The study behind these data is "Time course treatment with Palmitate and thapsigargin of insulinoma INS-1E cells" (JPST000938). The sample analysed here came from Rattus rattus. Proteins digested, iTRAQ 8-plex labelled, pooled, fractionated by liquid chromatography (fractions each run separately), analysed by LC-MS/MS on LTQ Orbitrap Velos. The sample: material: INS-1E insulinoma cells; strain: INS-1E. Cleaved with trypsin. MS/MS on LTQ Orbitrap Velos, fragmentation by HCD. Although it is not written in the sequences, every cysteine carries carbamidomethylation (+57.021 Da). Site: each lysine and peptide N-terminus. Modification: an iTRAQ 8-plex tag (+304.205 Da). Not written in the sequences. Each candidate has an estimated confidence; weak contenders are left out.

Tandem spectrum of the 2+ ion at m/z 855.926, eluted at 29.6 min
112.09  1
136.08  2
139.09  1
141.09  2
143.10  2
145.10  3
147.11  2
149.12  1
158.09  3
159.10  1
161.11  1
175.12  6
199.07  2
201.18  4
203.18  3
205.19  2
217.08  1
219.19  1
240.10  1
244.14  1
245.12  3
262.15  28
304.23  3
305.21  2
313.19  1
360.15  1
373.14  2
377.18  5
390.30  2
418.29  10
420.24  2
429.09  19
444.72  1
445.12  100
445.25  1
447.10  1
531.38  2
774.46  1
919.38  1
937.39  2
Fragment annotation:
112.09: imm. R-NH3
158.09: y1-NH3
175.12: y1
244.14: y2-H2O
245.12: y2-NH3
262.15: y2
305.21: tag ion
360.15: y3-NH3
373.14: internal QDE
377.18: y3
390.30: a1
418.29: b1
531.38: b2
774.46: b4
919.38: y8-H2O
937.39: y8
Candidate peptides:
1. LLQDEQSTDDSR - near certain, 99%
PTMs: only the fixed ones | Formula: C62[13C]7H115N20[15N]O29 | Calculated mass: 1709.8375 Da | Share of listed intensity explained: 31% | Bonds covered: 6 of 11 | Protein: Coiled coil domain containing 88A (Ccdc88a, A0ABK0LW68) | Residues the ladder does not order: Q3-D4, E5-D9